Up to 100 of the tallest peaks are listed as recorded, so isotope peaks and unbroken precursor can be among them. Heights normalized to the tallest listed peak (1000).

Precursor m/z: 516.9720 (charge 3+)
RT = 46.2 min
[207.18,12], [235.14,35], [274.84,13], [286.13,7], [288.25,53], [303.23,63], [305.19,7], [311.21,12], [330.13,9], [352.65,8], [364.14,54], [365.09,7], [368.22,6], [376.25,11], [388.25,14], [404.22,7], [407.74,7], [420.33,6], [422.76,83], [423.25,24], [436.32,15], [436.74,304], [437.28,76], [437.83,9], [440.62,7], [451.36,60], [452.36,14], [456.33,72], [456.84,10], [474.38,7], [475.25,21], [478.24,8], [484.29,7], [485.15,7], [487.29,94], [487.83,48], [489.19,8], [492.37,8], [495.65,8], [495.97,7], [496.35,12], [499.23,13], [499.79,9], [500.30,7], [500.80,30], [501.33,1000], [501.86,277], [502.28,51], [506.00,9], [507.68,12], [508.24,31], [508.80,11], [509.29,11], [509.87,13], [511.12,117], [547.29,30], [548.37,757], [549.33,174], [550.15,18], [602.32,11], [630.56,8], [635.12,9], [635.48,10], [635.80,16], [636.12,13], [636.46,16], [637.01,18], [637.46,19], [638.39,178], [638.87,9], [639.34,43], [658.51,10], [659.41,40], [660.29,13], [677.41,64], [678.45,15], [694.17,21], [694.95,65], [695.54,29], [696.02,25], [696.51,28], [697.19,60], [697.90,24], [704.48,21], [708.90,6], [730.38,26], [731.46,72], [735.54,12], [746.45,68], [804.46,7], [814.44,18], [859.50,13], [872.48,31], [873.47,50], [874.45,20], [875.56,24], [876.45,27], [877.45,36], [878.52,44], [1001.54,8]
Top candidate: [TMTpro]-GIYPHEPK[TMTpro] 99%
PTMs: a TMTpro tag on the N-terminus and a TMTpro tag on K8 | Theoretical neutral mass: 1547.8957 Da | Precursor mass error: -1.0 ppm | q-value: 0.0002 | From protein: Pescadillo homolog (PES1, O00541) | Protein positions: 42-49 | Observed mass: 1547.894 Da | Stretches of unproven order: G1-I2, P4-H5
Fragment matches:
* 436.74 = b_5(2+)
* 451.36 = y_1
* 452.36 = y_1 13C
* 456.33 = y_5(2+)
* 475.25 = b_2
* 501.33 = b_6(2+)
* 511.12 = p-H2O(3+)
* 548.37 = y_2
* 549.33 = y_2 13C
* 638.39 = b_3
* 659.41 = y_3-H2O
* 660.29 = y_3-H2O 13C
* 677.41 = y_3
* 678.45 = y_3 13C
* 872.48 = b_5

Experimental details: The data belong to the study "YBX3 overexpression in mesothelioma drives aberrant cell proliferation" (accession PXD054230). Taxonomy: Homo sapiens. Experimental condition: material: cultured cells; mixed conditions: mesothelioma patient-derived cell lines 7T, 8T, 13T and healthy primary control cells. Digested with trypsin. MS/MS on Orbitrap Fusion Lumos, fragmentation by CID. Expect fragment mass errors of up to 0.5 m/z.